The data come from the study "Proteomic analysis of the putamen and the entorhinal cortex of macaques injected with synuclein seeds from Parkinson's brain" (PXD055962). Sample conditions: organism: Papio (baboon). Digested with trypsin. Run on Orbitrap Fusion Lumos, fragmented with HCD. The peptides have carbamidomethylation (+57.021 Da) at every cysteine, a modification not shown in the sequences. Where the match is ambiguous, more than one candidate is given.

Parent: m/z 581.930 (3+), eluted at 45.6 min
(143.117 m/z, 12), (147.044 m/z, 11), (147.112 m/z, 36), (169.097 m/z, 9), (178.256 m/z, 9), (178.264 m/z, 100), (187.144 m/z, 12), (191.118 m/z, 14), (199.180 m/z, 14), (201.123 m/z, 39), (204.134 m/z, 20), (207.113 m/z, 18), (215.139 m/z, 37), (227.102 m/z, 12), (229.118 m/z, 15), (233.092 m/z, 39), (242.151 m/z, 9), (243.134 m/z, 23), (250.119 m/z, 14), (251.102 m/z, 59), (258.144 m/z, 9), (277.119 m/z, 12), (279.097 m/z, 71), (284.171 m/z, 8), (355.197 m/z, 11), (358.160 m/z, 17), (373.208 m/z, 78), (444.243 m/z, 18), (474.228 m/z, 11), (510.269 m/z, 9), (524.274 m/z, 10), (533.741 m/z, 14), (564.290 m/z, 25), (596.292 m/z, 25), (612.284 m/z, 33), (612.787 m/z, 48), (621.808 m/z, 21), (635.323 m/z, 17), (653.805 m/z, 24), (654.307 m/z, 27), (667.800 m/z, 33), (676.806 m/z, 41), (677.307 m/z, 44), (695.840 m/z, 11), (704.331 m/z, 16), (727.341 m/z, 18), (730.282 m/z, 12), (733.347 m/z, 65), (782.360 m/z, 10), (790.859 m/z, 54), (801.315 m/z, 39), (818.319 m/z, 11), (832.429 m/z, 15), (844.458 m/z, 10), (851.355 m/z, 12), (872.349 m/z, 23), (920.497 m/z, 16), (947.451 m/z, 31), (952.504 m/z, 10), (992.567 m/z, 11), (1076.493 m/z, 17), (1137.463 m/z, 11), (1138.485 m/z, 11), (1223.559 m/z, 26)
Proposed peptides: {"YDIEFEDKEMAPEK": 0.99}
Modifications: none; Elemental formula: C77H114N16O28S; Theoretical neutral mass: 1742.7709 Da; Share of listed intensity explained: 57%; Cleavages seen: 11 of 13; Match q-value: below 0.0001; Residues the ladder does not order: E9-M10, P12-E13
Peak identities:
- 147.11: y1
- 169.10: internal AP
- 201.12: internal DI-CO
- 215.14: internal IE-CO
- 227.10: internal PE
- 229.12: internal DI
- 243.13: internal IE
- 251.10: a2
- 258.14: y2-H2O
- 277.12: internal EF
- 279.10: b2
- 355.20: y3-H2O
- 358.16: internal DIE
- 373.21: y3
- 444.24: y4
- 474.23: y8++
- 612.28: y10++
- 612.79: y10++ isotope
- 667.80: y11-H2O++
- 676.81: y11++
- 677.31: y11++ isotope
- 704.33: y6
- 733.35: y12++
- 790.86: y13++
- 832.43: y7
- 947.45: y8
- 1076.49: y9
- 1223.56: y10